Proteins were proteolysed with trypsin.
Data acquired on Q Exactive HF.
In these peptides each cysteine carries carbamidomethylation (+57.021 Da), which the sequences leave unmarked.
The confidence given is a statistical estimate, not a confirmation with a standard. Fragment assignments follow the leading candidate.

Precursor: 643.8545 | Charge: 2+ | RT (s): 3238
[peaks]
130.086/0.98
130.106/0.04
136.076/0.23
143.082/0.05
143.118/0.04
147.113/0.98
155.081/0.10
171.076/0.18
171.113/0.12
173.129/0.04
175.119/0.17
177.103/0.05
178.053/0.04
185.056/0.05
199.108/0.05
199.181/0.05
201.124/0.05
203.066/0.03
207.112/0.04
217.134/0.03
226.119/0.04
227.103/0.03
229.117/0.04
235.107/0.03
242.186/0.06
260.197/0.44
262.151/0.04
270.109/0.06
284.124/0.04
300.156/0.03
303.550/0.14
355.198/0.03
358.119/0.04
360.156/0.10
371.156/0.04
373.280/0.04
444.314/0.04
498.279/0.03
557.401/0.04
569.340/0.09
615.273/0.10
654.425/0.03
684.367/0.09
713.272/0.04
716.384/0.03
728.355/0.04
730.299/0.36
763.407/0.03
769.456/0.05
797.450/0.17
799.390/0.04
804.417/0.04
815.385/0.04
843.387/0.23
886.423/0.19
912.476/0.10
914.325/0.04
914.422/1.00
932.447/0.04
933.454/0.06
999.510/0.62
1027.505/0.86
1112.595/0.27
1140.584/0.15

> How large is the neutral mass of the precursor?
Taking the proton mass 1.00728 off the m/z and then multiplying by 2 gives 1285.694 Da.

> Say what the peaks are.
147.11 is y1; 260.20 is y2; 373.28 is y3; 444.31 is y4; 557.40 is y5; 615.27 is b5; 730.30 is b6; 843.39 is b7; 914.42 is b8; 1027.51 is b9; 1140.58 is b10; 130.09 is y1-NH3; 242.19 is y2-H2O; 654.43 is y6-H2O; 713.27 is b6-NH3; 203.07 is a2; 815.39 is a7; 886.42 is a8; 999.51 is a9; 1112.60 is a10; 201.12 is int N[Deamidated]L-CO; 229.12 is int N[Deamidated]L; 300.16 is int DIA

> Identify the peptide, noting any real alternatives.
DN[Deamidated]LDRDIALLK
Certainty: 0.95